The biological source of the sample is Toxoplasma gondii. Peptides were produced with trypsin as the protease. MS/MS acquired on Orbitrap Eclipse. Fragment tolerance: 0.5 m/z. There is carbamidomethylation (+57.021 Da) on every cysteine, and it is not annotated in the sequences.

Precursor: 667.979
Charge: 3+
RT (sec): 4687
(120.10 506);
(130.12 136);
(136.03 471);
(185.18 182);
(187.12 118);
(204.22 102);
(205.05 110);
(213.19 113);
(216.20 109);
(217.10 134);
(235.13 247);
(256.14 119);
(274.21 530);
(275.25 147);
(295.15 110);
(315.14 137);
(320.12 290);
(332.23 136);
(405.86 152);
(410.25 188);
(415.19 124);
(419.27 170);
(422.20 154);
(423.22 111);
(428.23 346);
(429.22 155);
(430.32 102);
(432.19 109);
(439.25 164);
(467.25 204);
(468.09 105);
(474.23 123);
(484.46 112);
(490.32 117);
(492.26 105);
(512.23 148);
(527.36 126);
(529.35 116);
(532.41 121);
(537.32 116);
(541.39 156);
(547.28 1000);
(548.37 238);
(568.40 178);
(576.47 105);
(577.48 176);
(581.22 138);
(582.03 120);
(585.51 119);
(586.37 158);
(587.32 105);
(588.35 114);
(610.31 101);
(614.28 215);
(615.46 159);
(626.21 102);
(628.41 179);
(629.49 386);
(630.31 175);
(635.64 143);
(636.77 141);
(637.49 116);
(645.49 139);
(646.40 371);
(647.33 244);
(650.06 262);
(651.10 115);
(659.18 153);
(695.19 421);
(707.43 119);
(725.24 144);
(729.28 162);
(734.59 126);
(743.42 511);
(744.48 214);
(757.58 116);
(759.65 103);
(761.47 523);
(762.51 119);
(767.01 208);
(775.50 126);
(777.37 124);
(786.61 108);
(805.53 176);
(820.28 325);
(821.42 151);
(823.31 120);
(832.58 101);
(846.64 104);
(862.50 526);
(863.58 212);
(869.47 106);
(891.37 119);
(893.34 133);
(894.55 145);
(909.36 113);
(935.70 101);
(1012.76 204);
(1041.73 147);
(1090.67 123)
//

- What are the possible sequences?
  FGDFFPGTGDVTDVGASQGK
Match confidence: almost certain, 99%
Other candidates: none in contention

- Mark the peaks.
  120.10 [imm F]; 130.12 [y1-NH3]; 187.12 [b2-H2O or y2-NH3]; 204.22 [y2]; 205.05 [b2]; 274.21 [y6++]; 320.12 [b3]; 332.23 [y3]; 419.27 [y4]; 439.25 [a4]; 467.25 [b4]; 490.32 [y5]; 529.35 [y6-H2O]; 547.28 [y6]; 548.37 [y6 iso1]; 614.28 [b5]; 628.41 [y7-H2O]; 646.40 [y7]; 695.19 [y15++]; 743.42 [y8-H2O]; 744.48 [y8-H2O iso1]; 761.47 [y8]; 762.51 [y8 iso1]; 862.50 [y9]; 863.58 [y9 iso1]; 869.47 [b8]

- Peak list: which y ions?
  y2, y3, y4, y5, y6, y7, y8, y9 and y15.

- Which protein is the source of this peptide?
  Histone deacetylase (HDAC3, A0A125YPH4), residues 202 to 221.